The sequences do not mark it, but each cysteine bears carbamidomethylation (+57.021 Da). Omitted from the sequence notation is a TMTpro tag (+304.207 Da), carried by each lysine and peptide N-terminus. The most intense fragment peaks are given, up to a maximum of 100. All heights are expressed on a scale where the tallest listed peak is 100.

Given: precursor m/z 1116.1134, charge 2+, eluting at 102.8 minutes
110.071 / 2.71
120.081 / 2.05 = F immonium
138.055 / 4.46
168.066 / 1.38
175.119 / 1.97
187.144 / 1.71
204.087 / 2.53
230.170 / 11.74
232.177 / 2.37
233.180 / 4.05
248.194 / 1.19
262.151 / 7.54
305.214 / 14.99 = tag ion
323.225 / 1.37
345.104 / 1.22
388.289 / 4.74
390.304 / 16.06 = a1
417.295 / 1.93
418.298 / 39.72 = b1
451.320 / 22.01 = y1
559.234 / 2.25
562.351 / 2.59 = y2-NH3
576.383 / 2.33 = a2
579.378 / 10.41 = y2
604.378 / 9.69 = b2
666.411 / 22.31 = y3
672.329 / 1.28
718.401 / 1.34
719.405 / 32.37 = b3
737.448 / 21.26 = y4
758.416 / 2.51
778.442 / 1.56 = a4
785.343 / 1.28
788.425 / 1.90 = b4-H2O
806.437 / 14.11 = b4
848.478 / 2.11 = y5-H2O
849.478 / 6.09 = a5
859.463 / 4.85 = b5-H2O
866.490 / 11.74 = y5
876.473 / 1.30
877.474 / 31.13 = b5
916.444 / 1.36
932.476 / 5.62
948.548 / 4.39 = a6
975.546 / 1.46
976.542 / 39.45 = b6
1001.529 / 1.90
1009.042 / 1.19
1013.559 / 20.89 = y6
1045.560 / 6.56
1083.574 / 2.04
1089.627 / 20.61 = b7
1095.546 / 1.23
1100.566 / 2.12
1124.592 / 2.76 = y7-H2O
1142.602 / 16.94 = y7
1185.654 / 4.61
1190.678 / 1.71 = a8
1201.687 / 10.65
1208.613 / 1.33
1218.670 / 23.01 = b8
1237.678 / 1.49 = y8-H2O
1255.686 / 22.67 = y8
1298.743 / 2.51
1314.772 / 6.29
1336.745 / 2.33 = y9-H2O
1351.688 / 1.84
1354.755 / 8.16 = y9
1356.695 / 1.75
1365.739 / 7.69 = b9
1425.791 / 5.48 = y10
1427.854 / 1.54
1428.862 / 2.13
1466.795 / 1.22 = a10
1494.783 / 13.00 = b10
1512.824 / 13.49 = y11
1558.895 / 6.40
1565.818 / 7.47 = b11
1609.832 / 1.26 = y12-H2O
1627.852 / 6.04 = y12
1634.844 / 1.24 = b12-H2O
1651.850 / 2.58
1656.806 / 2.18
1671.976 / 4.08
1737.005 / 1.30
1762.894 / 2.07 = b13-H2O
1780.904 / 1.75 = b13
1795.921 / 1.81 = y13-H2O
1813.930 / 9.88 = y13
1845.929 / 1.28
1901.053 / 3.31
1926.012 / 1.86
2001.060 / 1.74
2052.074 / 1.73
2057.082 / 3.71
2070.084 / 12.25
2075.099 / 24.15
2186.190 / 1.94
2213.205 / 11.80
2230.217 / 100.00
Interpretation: IWDSAVLEFEASQK
Chance of being right: 99%
Modifications: only the fixed ones
Chemical formula: C90[13C]14H161N19[15N]4O30
Theoretical neutral mass: 2230.2131 Da
Precursor error: -0.4 ppm
Matched intensity: 63%
Bond coverage: 13 of 13
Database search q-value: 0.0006
Taxon: Rattus norvegicus
Peptide ends: one end was not made by the enzyme
Residues whose order the peaks leave open: none

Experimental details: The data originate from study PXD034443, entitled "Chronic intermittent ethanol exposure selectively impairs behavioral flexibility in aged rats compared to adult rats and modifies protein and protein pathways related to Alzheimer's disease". The sample derives from Rattus norvegicus. Sample conditions: material: hippocampus; time: young adult (8 weeks old at start); tmt mix: ethanol gavage and water gavage rats; fraction: 5. The protease used was trypsin. MS/MS acquired on Q Exactive HF.